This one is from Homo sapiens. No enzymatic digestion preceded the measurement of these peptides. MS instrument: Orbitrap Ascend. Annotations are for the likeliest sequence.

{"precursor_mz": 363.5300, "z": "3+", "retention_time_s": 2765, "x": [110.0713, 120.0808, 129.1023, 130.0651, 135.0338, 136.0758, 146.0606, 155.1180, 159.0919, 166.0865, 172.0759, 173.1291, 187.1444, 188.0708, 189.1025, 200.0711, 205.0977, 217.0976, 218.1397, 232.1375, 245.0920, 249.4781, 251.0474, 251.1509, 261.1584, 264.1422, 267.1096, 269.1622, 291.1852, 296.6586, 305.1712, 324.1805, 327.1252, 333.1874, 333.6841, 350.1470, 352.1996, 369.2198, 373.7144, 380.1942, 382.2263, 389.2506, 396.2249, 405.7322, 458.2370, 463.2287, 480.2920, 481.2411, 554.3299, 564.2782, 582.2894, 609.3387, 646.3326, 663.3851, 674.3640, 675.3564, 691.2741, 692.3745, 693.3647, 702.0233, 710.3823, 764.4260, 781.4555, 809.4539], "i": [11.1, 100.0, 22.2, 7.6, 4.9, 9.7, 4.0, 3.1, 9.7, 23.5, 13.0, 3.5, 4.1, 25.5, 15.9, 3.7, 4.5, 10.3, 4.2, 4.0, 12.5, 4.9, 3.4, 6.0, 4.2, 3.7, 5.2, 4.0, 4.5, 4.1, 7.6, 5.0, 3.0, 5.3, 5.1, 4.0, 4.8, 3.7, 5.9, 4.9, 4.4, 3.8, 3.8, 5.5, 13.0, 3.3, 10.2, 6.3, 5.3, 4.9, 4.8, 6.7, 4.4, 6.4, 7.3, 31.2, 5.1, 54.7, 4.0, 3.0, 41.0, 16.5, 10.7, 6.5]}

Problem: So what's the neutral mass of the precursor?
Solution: A neutral mass of 1087.568 Da follows from (m/z − 1.00728) × 3.

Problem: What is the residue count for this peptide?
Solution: The peptide is 9 residues long.

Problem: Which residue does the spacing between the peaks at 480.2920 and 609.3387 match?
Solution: They sit 129.0467 apart, and that matches glutamate (E) (residue mass 129.0426).

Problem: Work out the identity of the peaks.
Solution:
166.0865,y1
480.2920,b4
609.3387,b5
305.1712,b5++
710.3823,b6
809.4539,b7
232.1375,b4-NH3++
296.6586,b5-NH3++
692.3745,b6-H2O
693.3647,b6-NH3
396.2249,b7-H2O++
781.4555,a7
251.1509,internal LH
267.1096,internal HE
352.1996,internal TLH
380.1942,internal LHE
481.2411,internal TLHE
110.0713,imm. H
120.0808,imm. F

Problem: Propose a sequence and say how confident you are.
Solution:
1) KTLHETVNF (near certain, 99%)

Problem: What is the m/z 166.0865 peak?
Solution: m/z 166.0865: y1, the last residue (F), charge 1+.

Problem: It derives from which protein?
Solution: Zinc finger MYM-type protein 2 (ZMYM2, Q9UBW7), residues 688 to 696.

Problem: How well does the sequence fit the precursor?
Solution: The calculated m/z is 363.5293, so the error is +1.8 ppm.

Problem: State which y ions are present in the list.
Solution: y1.